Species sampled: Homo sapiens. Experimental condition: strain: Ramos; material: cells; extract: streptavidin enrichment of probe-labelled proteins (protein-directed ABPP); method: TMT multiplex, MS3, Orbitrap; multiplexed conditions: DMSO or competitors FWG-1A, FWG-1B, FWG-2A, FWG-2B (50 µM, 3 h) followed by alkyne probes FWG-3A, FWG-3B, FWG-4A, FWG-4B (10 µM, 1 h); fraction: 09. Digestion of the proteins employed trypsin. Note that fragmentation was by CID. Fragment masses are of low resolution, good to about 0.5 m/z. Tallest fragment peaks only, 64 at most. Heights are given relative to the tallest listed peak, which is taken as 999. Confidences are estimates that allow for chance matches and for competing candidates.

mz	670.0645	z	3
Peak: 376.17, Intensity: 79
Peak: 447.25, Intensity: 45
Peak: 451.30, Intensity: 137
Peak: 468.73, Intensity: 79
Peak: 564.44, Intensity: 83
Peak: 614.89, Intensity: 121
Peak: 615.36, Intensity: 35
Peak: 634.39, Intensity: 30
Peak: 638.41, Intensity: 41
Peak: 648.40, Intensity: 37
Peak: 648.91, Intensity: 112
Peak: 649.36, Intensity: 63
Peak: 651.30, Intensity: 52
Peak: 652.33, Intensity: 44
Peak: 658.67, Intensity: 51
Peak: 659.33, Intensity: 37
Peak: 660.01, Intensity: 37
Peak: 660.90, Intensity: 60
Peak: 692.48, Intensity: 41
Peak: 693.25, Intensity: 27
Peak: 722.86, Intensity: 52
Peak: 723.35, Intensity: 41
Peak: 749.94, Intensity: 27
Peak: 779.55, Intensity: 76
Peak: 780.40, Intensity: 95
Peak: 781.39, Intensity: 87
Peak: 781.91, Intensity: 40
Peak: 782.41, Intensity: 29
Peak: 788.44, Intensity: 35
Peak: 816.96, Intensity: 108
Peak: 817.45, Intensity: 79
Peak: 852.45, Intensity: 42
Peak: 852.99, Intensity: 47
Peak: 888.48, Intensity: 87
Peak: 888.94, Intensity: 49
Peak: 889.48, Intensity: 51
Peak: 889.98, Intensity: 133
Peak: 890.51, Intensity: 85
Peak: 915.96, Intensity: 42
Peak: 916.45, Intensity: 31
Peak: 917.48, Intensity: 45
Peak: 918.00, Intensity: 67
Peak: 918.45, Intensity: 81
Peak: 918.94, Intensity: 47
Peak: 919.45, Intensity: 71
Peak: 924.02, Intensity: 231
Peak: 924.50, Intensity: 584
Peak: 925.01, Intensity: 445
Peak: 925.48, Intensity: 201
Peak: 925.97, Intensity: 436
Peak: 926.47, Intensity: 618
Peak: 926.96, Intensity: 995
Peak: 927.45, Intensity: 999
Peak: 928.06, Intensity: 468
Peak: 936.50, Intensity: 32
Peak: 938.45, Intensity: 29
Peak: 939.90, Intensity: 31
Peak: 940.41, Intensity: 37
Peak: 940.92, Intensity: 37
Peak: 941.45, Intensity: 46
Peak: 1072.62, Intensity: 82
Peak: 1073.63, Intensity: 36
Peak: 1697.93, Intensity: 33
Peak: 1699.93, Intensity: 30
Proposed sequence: [TMTpro]-AAGFERPSPVQLK[TMTpro]
ID confidence: highly likely
Elemental formula: C79[13C]14H152N20[15N]4O24
Explained intensity: 16%
Cleavages seen: 9 of 12
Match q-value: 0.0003
Taxon: Homo sapiens
Residues the ladder does not order: G3-F4, P7-S8, P9-V10
Annotation:
Peak: 376.17, Intensity: 79 (b1)
Peak: 447.25, Intensity: 45 (b2)
Peak: 451.30, Intensity: 137 (y1)
Peak: 468.73, Intensity: 79 (b6^2)
Peak: 564.44, Intensity: 83 (y2)
Peak: 614.89, Intensity: 121 (y8^2)
Peak: 615.36, Intensity: 35 (unknown)
Peak: 634.39, Intensity: 30 (unknown)
Peak: 638.41, Intensity: 41 (unknown)
Peak: 648.40, Intensity: 37 (unknown)
Peak: 648.91, Intensity: 112 (unknown)
Peak: 649.36, Intensity: 63 (unknown)
Peak: 651.30, Intensity: 52 (b4)
Peak: 652.33, Intensity: 44 (unknown)
Peak: 658.67, Intensity: 51 (unknown)
Peak: 659.33, Intensity: 37 (unknown)
Peak: 660.01, Intensity: 37 (unknown)
Peak: 660.90, Intensity: 60 (unknown)
Peak: 692.48, Intensity: 41 (y3)
Peak: 693.25, Intensity: 27 (unknown)
Peak: 722.86, Intensity: 52 (b11^2)
Peak: 723.35, Intensity: 41 (unknown)
Peak: 749.94, Intensity: 27 (unknown)
Peak: 779.55, Intensity: 76 (b12^2)
Peak: 780.40, Intensity: 95 (b5)
Peak: 781.39, Intensity: 87 (unknown)
Peak: 781.91, Intensity: 40 (y11^2)
Peak: 782.41, Intensity: 29 (unknown)
Peak: 788.44, Intensity: 35 (unknown)
Peak: 816.96, Intensity: 108 (y12^2)
Peak: 817.45, Intensity: 79 (unknown)
Peak: 852.45, Intensity: 42 (unknown)
Peak: 852.99, Intensity: 47 (unknown)
Peak: 888.48, Intensity: 87 (y5)
Peak: 888.94, Intensity: 49 (unknown)
Peak: 889.48, Intensity: 51 (unknown)
Peak: 889.98, Intensity: 133 (unknown)
Peak: 890.51, Intensity: 85 (unknown)
Peak: 915.96, Intensity: 42 (unknown)
Peak: 916.45, Intensity: 31 (unknown)
Peak: 917.48, Intensity: 45 (unknown)
Peak: 918.00, Intensity: 67 (unknown)
Peak: 918.45, Intensity: 81 (b6-18)
Peak: 918.94, Intensity: 47 (unknown)
Peak: 919.45, Intensity: 71 (unknown)
Peak: 924.02, Intensity: 231 (unknown)
Peak: 924.50, Intensity: 584 (unknown)
Peak: 925.01, Intensity: 445 (unknown)
Peak: 925.48, Intensity: 201 (unknown)
Peak: 925.97, Intensity: 436 (unknown)
Peak: 926.47, Intensity: 618 (unknown)
Peak: 926.96, Intensity: 995 (unknown)
Peak: 927.45, Intensity: 999 (unknown)
Peak: 928.06, Intensity: 468 (unknown)
Peak: 936.50, Intensity: 32 (b6)
Peak: 938.45, Intensity: 29 (unknown)
Peak: 939.90, Intensity: 31 (unknown)
Peak: 940.41, Intensity: 37 (unknown)
Peak: 940.92, Intensity: 37 (unknown)
Peak: 941.45, Intensity: 46 (unknown)
Peak: 1072.62, Intensity: 82 (y7)
Peak: 1073.63, Intensity: 36 (y7 M+1)
Peak: 1697.93, Intensity: 33 (unknown)
Peak: 1699.93, Intensity: 30 (unknown)